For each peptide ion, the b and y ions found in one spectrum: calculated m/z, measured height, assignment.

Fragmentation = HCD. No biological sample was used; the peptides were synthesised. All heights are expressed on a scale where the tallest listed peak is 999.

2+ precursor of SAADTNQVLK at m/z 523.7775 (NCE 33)
{147.113, 172}[y1]  {159.076, 938}[b2]  {230.114, 120}[b3]  {260.197, 152}[y2]  {345.140, 34}[b4]  {351.711, 15}[y6(2+)]
{359.265, 106}[y3]  {444.743, 12}[y8(2+)]  {446.188, 12}[b5]  {480.261, 8}[y9(2+)]  {487.324, 73}[y4]  {560.231, 9}[b6]
{601.367, 154}[y5]  {688.290, 11}[b7]  {702.414, 462}[y6]  {817.441, 611}[y7]  {888.479, 999}[y8]  {959.516, 38}[y9]

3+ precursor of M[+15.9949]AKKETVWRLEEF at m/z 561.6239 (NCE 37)
{166.086, 999}[y1]  {219.080, 127}[b2]  {295.129, 14}[y2]  {302.660, 26}[b5(2+)]  {347.175, 48}[b3]  {353.184, 39}[b6(2+)]
{402.718, 15}[b7(2+)]  {475.270, 48}[b4]  {573.808, 103}[b9(2+)]  {604.312, 76}[b5]  {630.350, 38}[b10(2+)]  {668.848, 23}[y10(2+)]
{693.357, 181}[y5]  {694.871, 211}[b11(2+)]  {705.360, 65}[b6]  {732.896, 23}[y11(2+)]  {759.393, 132}[b12(2+)]  {804.428, 22}[b7]
{879.436, 745}[y6]  {978.504, 145}[y7]  {1079.552, 61}[y8]  {1208.595, 27}[y9]  {1336.690, 12}[y10]

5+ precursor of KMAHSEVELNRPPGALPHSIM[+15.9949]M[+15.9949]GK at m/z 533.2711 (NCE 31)
{147.113, 288}[y1]  {204.134, 145}[y2]  {234.623, 299}[b4(2+)]  {278.139, 155}[b5(2+)]  {331.180, 86}[b3]  {342.660, 504}[b6(2+)]
{349.664, 51}[y6(2+)]  {351.170, 108}[y3]  {392.195, 234}[b7(2+)]  {418.194, 70}[y7(2+)]  {432.556, 85}[b11(3+)]  {456.716, 174}[b8(2+)]
{466.720, 627}[y8(2+)]  {468.239, 462}[b4]  {498.205, 157}[y4]  {508.599, 66}[y14(3+)]  {513.258, 215}[b9(2+)]  {516.265, 193}[b14(3+)]
{523.262, 216}[y9(2+)]  {539.944, 320}[b15(3+)]  {546.613, 269}[y15(3+)]  {555.271, 107}[b5]  {558.781, 105}[y10(2+)]  {584.308, 849}[y16(3+)]
{587.291, 141}[y11(2+)]  {611.289, 185}[y5]  {627.322, 999}[y17(3+)]  {635.818, 158}[y12(2+)]  {648.330, 140}[b11(2+)]  {660.345, 735}[y18(3+)]
{698.321, 709}[y6]  {703.359, 141}[y19(3+)]  {732.370, 173}[y20(3+)]  {771.393, 178}[b21(3+)]  {783.382, 103}[b7]  {809.412, 417}[b15(2+)]
{932.433, 157}[y8]

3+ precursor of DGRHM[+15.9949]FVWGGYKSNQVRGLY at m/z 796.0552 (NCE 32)
{182.081, 200}[y1]  {295.165, 38}[y2]  {307.129, 130}[b5(2+)]  {329.157, 95}[b3]  {380.663, 350}[b6(2+)]  {430.198, 190}[b7(2+)]
{466.216, 88}[b4]  {508.288, 119}[y4]  {523.237, 66}[b8(2+)]  {532.796, 283}[y9(2+)]  {551.748, 119}[b9(2+)]  {580.259, 200}[b10(2+)]
{607.356, 135}[y5]  {613.251, 85}[b5]  {614.328, 97}[y10(2+)]  {642.838, 74}[y11(2+)]  {661.790, 43}[b11(2+)]  {671.349, 205}[y12(2+)]
{725.838, 86}[b12(2+)]  {735.415, 63}[y6]  {760.320, 86}[b6]  {764.389, 207}[y13(2+)]  {849.458, 217}[y7]  {859.388, 239}[b7]
{936.490, 999}[y8]  {1045.467, 58}[b8]  {1046.500, 64}[b18(2+)]  {1064.585, 233}[y9]  {1107.555, 64}[y18(2+)]  {1341.691, 159}[y12]

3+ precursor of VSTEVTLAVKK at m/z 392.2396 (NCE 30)
{147.113, 217}[y1]  {187.108, 236}[b2]  {223.160, 50}[y4(2+)]  {275.208, 524}[y2]  {279.702, 52}[y5(2+)]  {330.226, 63}[y6(2+)]
{374.276, 270}[y3]  {379.760, 69}[y7(2+)]  {417.198, 136}[b4]  {444.282, 84}[y8(2+)]  {445.313, 635}[y4]  {494.806, 126}[y9(2+)]
{538.322, 139}[y10(2+)]  {558.397, 403}[y5]  {659.445, 999}[y6]  {758.513, 722}[y7]  {887.556, 450}[y8]

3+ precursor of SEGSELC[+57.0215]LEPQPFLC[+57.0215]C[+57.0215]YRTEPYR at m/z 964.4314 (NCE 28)
{175.119, 20}[y1]  {217.082, 92}[b2]  {274.103, 66}[b3]  {361.135, 28}[b4]  {435.235, 59}[y3]  {490.178, 64}[b5]
{492.749, 4}[y7(2+)]  {572.764, 5}[y8(2+)]  {603.262, 54}[b6]  {652.779, 33}[y9(2+)]  {709.321, 22}[y10(2+)]  {763.293, 32}[b7]
{782.855, 10}[y11(2+)]  {831.382, 145}[y12(2+)]  {876.377, 31}[b8]  {895.411, 21}[y13(2+)]  {943.937, 999}[y14(2+)]  {1005.419, 38}[b9]
{1008.459, 300}[y15(2+)]  {1065.001, 257}[y16(2+)]  {1145.016, 394}[y17(2+)]  {1201.558, 169}[y18(2+)]  {1230.531, 6}[b11]  {1266.079, 45}[y19(2+)]
{1309.595, 13}[y20(2+)]  {1338.106, 42}[y21(2+)]

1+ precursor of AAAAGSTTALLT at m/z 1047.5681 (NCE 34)
{143.081, 361}[b2]  {214.119, 999}[b3]  {233.150, 122}[y2]  {285.156, 742}[b4]  {342.177, 795}[b5]  {429.209, 428}[b6]
{530.257, 155}[b7]  {631.305, 568}[b8]  {702.342, 358}[b9]  {815.426, 148}[b10]  {928.510, 29}[b11]

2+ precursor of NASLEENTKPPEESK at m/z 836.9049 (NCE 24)
{186.087, 113}[b2]  {234.145, 194}[y2]  {273.119, 59}[b3]  {515.246, 85}[b5]  {644.289, 106}[b6]  {644.307, 106}[y11(2+)]
{686.336, 999}[y6]  {700.849, 133}[y12(2+)]  {744.365, 344}[y13(2+)]  {758.332, 72}[b7]  {779.883, 75}[y14(2+)]  {814.430, 77}[y7]
{859.379, 168}[b8]  {915.478, 75}[y8]  {987.474, 307}[b9]  {1029.521, 90}[y9]  {1158.564, 180}[y10]  {1287.606, 195}[y11]

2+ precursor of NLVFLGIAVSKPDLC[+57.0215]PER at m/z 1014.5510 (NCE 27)
{175.119, 288}[y1]  {228.134, 340}[b2]  {327.203, 559}[b3]  {401.214, 190}[y3]  {474.271, 364}[b4]  {561.245, 172}[y4]
{587.355, 162}[b5]  {644.377, 374}[b6]  {674.329, 447}[y5]  {721.377, 196}[y13(2+)]  {757.461, 351}[b7]  {828.498, 240}[b8]
{851.453, 469}[y15(2+)]  {886.409, 899}[y7]  {900.987, 284}[y16(2+)]  {927.566, 251}[b9]  {1101.536, 759}[y9]  {1200.604, 620}[y10]
{1271.641, 999}[y11]  {1354.773, 160}[b13]  {1384.725, 193}[y12]  {1441.747, 828}[y13]

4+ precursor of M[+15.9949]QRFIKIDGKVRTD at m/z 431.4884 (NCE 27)
{134.045, 87}[y1]  {216.605, 14}[b3(2+)]  {235.092, 20}[y2]  {245.635, 18}[y4(2+)]  {290.139, 29}[b4(2+)]  {309.682, 41}[y5(2+)]
{338.193, 999}[y6(2+)]  {344.533, 14}[y9(3+)]  {391.194, 111}[y3]  {395.706, 39}[y7(2+)]  {410.729, 52}[b6(2+)]  {411.897, 19}[b10(3+)]
{452.248, 104}[y8(2+)]  {467.271, 34}[b7(2+)]  {483.284, 50}[y12(3+)]  {490.262, 428}[y4]  {516.296, 144}[y9(2+)]  {524.784, 457}[b8(2+)]
{525.970, 83}[y13(3+)]  {553.295, 16}[b9(2+)]  {572.838, 28}[y10(2+)]  {579.271, 39}[b4]  {617.342, 38}[b10(2+)]  {618.357, 21}[y5]
{675.378, 26}[y6]  {692.355, 93}[b5]  {790.405, 35}[y7]  {820.450, 20}[b6]

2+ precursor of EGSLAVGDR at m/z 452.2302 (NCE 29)
{175.119, 144}[y1]  {187.071, 51}[b2]  {223.622, 2}[y4(2+)]  {259.140, 8}[y5(2+)]  {274.103, 98}[b3]  {290.146, 25}[y2]
{315.682, 18}[y6(2+)]  {347.167, 697}[y3]  {359.198, 34}[y7(2+)]  {387.187, 10}[b4]  {446.236, 880}[y4]  {458.225, 23}[b5]
{517.273, 999}[y5]  {630.357, 162}[y6]  {717.389, 111}[y7]  {774.410, 63}[y8]

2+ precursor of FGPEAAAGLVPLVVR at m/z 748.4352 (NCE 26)
{175.119, 44}[y1]  {205.097, 13}[b2]  {274.187, 58}[y2]  {302.150, 27}[b3]  {373.256, 22}[y3]  {431.193, 137}[b4]
{486.340, 7}[y4]  {502.230, 221}[b5]  {573.267, 278}[b6]  {583.393, 621}[y5]  {644.304, 281}[b7]  {646.390, 494}[y13(2+)]
{674.901, 52}[y14(2+)]  {682.461, 363}[y6]  {701.325, 70}[b8]  {795.545, 190}[y7]  {814.409, 137}[b9]  {852.567, 999}[y8]
{913.478, 146}[b10]  {923.604, 786}[y9]  {994.641, 637}[y10]  {1065.678, 245}[y11]  {1123.615, 6}[b12]  {1194.720, 38}[y12]
{1222.683, 10}[b13]  {1291.773, 9}[y13]  {1321.751, 8}[b14]

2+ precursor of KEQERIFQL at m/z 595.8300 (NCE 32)
{132.102, 77}[y1]  {258.145, 75}[b2]  {260.160, 91}[y2]  {336.177, 62}[b5(2+)]  {386.203, 31}[b3]  {392.719, 42}[b6(2+)]
{407.229, 40}[y3]  {466.253, 162}[b7(2+)]  {515.246, 18}[b4]  {530.283, 350}[b8(2+)]  {671.347, 148}[b5]  {676.414, 123}[y5]
{784.431, 114}[b6]  {805.457, 224}[y6]  {931.500, 355}[b7]  {933.515, 890}[y7]  {1059.558, 62}[b8]  {1062.558, 999}[y8]